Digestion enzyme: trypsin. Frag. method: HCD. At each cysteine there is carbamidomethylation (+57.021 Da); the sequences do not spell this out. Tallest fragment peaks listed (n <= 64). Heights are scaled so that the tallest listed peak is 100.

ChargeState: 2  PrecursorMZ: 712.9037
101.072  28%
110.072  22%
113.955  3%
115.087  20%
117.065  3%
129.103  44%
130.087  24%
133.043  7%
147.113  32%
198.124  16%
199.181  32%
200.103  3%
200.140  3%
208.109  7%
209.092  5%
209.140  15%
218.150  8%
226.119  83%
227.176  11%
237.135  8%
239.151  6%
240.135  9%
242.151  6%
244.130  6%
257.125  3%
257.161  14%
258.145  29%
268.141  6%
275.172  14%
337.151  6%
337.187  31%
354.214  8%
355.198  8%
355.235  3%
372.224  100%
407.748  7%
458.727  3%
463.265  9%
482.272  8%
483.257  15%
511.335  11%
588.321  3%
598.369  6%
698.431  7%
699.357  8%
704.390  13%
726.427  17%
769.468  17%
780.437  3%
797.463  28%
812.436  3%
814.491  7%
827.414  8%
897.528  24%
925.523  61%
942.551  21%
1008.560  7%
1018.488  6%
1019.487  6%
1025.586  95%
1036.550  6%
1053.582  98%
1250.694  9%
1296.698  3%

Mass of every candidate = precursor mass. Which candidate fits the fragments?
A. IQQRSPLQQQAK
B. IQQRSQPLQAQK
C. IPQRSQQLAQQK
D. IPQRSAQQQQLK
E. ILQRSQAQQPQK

E, that is, ILQRSQAQQPQK. Matches among the b and y ions: 3 for A, 3 for B, 2 for C, 1 for D and 12 for E.

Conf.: 99%
Annotated peaks:
- y1+, 147.113
- y2+, 275.172
- y3+, 372.224
- b2+, 227.176
- b3+, 355.235
- b4+, 511.335
- b5+, 598.369
- b6+, 726.427
- b7+, 797.463
- b8+, 925.523
- b8++, 463.265
- b9+, 1053.582
- y1-H2O+, 129.103
- y1-NH3+, 130.087
- y2-H2O+, 257.161
- y2-NH3+, 258.145
- y3-H2O+, 354.214
- y3-NH3+, 355.198
- y4-H2O+, 482.272
- y4-NH3+, 483.257
- b7-NH3+, 780.437
- b9-NH3+, 1036.550
- a2+, 199.181
- a6+, 698.431
- a7+, 769.468
- a8+, 897.528
- a9+, 1025.586
- p-NH3++, 704.390
- QP-CO internal, 198.124
- QA internal, 200.103
- QP internal, 226.119
- LQ internal, 242.151
- QQ internal, 257.125
- imm. Q, 101.072